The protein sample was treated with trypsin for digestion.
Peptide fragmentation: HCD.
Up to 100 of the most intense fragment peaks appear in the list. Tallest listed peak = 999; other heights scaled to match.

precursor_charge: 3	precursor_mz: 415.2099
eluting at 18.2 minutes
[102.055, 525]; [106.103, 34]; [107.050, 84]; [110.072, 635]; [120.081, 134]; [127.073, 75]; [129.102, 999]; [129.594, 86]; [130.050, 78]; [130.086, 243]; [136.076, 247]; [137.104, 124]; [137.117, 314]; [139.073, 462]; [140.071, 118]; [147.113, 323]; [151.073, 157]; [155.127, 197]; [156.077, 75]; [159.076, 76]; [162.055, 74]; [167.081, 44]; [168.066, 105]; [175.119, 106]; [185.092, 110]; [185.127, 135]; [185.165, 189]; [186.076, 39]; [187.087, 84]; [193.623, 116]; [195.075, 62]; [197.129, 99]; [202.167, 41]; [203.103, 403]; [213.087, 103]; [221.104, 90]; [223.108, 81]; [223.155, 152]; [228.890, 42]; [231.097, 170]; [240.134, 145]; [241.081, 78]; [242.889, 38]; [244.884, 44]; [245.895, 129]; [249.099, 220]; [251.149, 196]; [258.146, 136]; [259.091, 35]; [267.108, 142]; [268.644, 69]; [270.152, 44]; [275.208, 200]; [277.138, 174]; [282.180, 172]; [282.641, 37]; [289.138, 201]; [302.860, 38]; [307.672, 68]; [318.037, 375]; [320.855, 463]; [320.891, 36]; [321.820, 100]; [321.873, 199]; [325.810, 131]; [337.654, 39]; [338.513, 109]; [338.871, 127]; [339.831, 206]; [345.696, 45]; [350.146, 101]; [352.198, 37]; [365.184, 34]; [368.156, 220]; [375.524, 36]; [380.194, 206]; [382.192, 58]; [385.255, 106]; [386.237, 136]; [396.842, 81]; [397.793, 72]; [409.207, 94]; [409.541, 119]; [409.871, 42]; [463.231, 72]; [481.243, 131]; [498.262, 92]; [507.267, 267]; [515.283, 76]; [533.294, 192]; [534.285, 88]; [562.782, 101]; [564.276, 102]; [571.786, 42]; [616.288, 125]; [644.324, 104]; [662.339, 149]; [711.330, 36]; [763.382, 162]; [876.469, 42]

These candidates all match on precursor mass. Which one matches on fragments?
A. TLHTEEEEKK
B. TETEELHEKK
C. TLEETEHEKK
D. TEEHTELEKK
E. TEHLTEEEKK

Select E (TEHLTEEEKK). Matched b and y fragment ions: 7 for A, 5 for B, 3 for C, 6 for D and 13 for E.

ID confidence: 99%
Peak annotations:
mz,ion
102.055,imm. E
110.072,imm. H
129.102,y1-H2O
129.594,y2-NH3++
130.086,y1-NH3
147.113,y1
193.623,y3-H2O++
203.103,a2
213.087,b2-H2O
231.097,b2
258.146,y4-H2O++
275.208,y2
282.641,b5-H2O++
338.513,y8+++
350.146,b3-H2O
352.198,int(HLT)
368.156,b3
380.194,int(EHL)
382.192,y6++
386.237,y3-H2O
409.207,prec-H2O+++
409.541,prec-NH3+++
463.231,b4-H2O
481.243,b4
498.262,y8-H2O++
507.267,y8++
515.283,y4-H2O
533.294,y4
562.782,y9-H2O++
564.276,b5-H2O
571.786,y9++
644.324,y5-H2O
662.339,y5
711.330,b6
763.382,y6
876.469,y7